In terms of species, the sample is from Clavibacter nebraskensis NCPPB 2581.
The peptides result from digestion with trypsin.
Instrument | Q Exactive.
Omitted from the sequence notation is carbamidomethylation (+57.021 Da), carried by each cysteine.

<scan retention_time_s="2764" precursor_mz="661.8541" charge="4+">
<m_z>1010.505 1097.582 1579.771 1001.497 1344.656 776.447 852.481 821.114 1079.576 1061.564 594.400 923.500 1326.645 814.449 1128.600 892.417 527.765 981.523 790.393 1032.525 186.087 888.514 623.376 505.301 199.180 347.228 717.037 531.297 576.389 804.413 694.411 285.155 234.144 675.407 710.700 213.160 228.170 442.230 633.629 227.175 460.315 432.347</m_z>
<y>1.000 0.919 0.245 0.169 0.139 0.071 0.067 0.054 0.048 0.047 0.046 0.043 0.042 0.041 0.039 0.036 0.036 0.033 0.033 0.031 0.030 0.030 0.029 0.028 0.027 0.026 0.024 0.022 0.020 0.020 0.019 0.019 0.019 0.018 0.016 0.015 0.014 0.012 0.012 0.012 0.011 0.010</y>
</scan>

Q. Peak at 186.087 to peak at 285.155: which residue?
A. The match is valine (V): gap 99.068, residue mass 99.068.

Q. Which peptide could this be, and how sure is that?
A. GQVIVKPGSVTPHTDFEGTAYILSK
Conf.: almost certain, 99%
Alternative assignments: -

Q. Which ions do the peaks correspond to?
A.
- 234.144: y2
- 347.228: y3
- 460.315: y4
- 623.376: y5
- 694.411: y6
- 852.481: y8
- 981.523: y9
- 1128.600: y10
- 1344.656: y12
- 1010.505: y19^2
- 186.087: b2
- 285.155: b3
- 1326.645: y12-H2O
- 1001.497: y19-H2O^2
- 213.160: internal VI
- 228.170: internal VK
- 442.230: internal PGSVT
Further peaks fit a co-eluting peptide: LISSFTAVGLSTK, 2+, precursor 662.38. Ions: b2 227.175, y5 505.301, y7 675.407, y8 776.447, y11 1097.582